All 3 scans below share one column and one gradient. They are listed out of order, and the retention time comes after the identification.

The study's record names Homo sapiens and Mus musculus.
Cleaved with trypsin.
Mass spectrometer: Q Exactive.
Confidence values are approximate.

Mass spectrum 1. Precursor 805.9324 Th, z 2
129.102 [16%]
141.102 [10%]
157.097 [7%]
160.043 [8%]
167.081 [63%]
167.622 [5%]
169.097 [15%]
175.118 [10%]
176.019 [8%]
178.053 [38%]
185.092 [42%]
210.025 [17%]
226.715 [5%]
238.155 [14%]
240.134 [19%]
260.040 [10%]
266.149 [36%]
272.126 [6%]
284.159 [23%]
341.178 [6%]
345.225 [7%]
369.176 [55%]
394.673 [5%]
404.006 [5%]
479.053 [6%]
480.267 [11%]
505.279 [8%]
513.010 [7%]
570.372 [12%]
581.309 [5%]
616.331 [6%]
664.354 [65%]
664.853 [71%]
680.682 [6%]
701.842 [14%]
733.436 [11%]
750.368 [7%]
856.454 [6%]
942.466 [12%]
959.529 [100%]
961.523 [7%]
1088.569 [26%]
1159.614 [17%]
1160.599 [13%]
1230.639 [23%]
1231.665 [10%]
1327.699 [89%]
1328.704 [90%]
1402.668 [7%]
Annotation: 175.118 y1, 345.225 y3, 570.372 y5, 733.436 y6, 959.529 y8, 480.267 y8^2, 1088.569 y9, 1159.614 y10, 1230.639 y11, 1327.699 y12, 664.354 y12^2, 185.092 b2, 284.159 b3, 167.081 b2-H2O, 266.149 b3-H2O, 505.279 b6-H2O, 157.097 a2, 141.102 internal PA-CO, 169.097 internal PA, 240.134 internal PAA, 272.126 internal AAE, 369.176 internal PAAE, 664.853 y12^2+i, 1328.704 y12+i
Possible sequences: {"PSVPAAEPEYPKGIR": "very high, 99%"}
Retention time: 74.0 min

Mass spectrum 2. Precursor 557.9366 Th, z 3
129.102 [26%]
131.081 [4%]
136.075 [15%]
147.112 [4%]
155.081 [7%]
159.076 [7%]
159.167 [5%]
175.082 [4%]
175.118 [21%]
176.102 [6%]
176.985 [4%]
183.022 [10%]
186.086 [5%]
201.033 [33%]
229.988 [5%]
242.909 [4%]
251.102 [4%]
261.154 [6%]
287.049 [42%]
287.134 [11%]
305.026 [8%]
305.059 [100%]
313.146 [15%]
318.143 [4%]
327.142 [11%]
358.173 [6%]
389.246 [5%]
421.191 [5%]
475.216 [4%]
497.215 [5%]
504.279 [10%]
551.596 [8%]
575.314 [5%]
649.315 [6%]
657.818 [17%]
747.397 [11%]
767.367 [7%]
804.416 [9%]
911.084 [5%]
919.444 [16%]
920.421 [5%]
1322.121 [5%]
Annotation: 147.112 y1, 261.154 y2, 131.081 y2^2, 389.246 y3, 504.279 y4, 575.314 y5, 747.397 y7, 657.818 y12^2, 159.076 b2, 287.134 b3, 358.173 b4, 129.102 y1-H2O, 649.315 y12-NH3^2, 318.143 internal PGY, 136.075 immonium Y
Possible sequences: {"TGQAPGYSYTAAN[Deamidated]KNK": "very high, 98%"}
Retention time: 46.9 min

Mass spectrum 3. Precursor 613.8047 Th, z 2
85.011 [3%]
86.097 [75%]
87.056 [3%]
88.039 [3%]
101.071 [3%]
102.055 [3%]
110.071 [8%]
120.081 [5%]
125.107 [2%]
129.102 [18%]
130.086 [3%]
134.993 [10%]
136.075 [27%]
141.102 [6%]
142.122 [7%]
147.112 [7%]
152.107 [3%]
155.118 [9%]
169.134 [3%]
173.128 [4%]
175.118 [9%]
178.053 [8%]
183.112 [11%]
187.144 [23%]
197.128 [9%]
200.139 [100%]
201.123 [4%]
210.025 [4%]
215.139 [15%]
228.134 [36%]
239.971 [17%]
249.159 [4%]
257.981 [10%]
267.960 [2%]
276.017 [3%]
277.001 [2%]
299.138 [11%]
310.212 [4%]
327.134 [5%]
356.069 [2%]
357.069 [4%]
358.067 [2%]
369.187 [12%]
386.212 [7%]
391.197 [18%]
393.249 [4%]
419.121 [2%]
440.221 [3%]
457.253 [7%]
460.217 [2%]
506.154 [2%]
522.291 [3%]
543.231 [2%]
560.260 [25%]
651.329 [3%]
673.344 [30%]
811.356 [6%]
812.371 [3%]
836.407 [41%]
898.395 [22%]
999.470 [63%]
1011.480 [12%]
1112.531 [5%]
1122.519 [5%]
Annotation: 175.118 y1, 386.212 y3, 457.253 y4, 560.260 y5, 673.344 y6, 836.407 y7, 999.470 y8, 228.134 b2, 391.197 b3, 369.187 y3-NH3, 440.221 y4-NH3, 543.231 y5-NH3, 87.056 a1, 200.139 a2, 299.138 internal YY-CO, 327.134 internal YY, 86.097 immonium L/I, 136.075 immonium Y
Possible sequences: {"NIYYLCAPNR": "very high, 99%"}
Retention time: 97.4 min